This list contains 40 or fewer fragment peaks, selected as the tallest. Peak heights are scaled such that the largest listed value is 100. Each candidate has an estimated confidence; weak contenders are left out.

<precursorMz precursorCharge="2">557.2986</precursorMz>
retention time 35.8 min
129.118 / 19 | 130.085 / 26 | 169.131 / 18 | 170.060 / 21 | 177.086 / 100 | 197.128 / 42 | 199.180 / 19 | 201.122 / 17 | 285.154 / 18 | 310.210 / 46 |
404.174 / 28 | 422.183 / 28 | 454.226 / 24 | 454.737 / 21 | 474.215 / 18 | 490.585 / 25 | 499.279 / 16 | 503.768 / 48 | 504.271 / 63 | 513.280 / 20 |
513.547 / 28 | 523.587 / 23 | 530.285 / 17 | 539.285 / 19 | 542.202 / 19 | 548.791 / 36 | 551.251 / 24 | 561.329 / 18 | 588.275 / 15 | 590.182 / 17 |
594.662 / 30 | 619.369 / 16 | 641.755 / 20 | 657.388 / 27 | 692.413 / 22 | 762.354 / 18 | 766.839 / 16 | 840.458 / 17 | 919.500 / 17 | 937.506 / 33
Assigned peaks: 177.086: y2 +SA, 422.183: y5 +SGT, 197.128: b2 +VP, 310.210: b3 +I, 692.413: b6 +PWV, 937.506: b9 +SGT, 404.174: y5-H2O, 919.500: b9-H2O, 169.131: a2, 548.791: precursor-NH3++
Peptide call: VPIPWVSGTSA (uncertain)
Neutral mass: 1112.583 Da

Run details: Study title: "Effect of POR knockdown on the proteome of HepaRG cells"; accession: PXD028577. The analysed material came from Homo sapiens. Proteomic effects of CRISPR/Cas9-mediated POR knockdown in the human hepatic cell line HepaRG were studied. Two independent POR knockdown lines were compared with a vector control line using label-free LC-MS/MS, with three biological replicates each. Conditions of this sample: strain: HepaRG; material: differentiated HepaRG cells. Digestion: trypsin. Instrument: 6550 iFunnel Q-TOF LC/MS.